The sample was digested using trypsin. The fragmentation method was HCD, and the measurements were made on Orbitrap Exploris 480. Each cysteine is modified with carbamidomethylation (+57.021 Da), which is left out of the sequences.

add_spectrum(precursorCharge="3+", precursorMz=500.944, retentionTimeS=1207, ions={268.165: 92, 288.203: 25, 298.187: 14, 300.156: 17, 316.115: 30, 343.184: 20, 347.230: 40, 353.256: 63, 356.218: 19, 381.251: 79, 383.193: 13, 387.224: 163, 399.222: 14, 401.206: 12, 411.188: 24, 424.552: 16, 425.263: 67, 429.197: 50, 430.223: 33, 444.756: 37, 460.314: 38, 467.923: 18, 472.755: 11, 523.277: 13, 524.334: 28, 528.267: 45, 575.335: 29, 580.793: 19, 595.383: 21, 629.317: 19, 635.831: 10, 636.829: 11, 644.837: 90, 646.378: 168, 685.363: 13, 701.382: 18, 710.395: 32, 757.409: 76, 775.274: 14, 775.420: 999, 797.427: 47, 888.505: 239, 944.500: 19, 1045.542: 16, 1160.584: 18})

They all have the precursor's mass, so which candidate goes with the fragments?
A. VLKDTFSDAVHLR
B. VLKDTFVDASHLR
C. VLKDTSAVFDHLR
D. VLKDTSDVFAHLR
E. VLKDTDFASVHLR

Best fit: A
Matched b and y ions stand at 15 for A, 12 for B, 10 for C, 10 for D and 11 for E.

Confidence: 99%
Matched peaks:
- 288.203: y_2
- 425.263: y_3
- 524.334: y_4
- 298.187: y_5 2+
- 710.395: y_6
- 797.427: y_7
- 399.222: y_7 2+
- 944.500: y_8
- 472.755: y_8 2+
- 1045.542: y_9
- 523.277: y_9 2+
- 1160.584: y_10
- 580.793: y_10 2+
- 644.837: y_11 2+
- 701.382: y_12 2+
- 467.923: y_12 3+
- 635.831: y_11-H2O 2+
Another precursor seems to contribute: IIEADLVTK (2+), giving y_3 347.230, b_3 356.218, y_4 460.314, y_6 646.378, y_7 775.420, y_8 888.505